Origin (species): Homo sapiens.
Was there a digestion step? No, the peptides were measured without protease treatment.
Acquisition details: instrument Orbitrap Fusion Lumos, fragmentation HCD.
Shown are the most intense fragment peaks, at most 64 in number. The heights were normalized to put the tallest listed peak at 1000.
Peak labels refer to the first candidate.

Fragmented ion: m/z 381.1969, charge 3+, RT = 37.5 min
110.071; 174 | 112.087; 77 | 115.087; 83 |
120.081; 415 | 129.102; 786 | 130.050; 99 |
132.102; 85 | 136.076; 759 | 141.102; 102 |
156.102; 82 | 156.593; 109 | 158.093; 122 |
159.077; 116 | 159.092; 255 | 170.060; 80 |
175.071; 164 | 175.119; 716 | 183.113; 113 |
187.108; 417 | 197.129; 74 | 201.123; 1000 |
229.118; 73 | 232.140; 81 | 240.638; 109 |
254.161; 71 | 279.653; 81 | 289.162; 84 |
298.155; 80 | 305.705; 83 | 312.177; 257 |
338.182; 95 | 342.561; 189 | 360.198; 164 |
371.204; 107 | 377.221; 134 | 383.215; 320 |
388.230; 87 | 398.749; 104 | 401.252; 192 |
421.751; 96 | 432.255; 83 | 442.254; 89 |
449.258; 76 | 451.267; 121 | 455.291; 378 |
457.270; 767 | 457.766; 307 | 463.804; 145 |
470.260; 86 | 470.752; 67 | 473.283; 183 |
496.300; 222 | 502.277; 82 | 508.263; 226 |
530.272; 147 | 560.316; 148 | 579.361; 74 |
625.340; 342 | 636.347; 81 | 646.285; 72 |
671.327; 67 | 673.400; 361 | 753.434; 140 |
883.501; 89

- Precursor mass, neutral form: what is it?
  (m/z − 1.00728) × 3 = 1140.569 Da.

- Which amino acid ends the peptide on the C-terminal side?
  Arginine (R).

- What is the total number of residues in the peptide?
  The peptide is 9 residues long.

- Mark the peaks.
  175.119 → y1 +R
312.177 → y2 +H
156.593 → y2²⁺
383.215 → y3 +A
496.300 → y4 +L
625.340 → y5 +E
753.434 → y6 +K
377.221 → y6²⁺
470.260 → y7²⁺ +W
646.285 → b5
158.093 → y1-NH3
175.071 → a2
110.071 → Imm-H
112.087 → Imm-R-NH3
159.092 → Imm-W

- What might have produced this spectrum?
  DSWKELAHR
ID confidence: 0.99
Could also be: n/a

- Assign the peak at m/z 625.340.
  That peak, m/z 625.340, is y5: the last 5 residues (ELAHR), charge 1+.

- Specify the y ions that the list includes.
  y1, y2, y3, y4, y5, y6 and y7.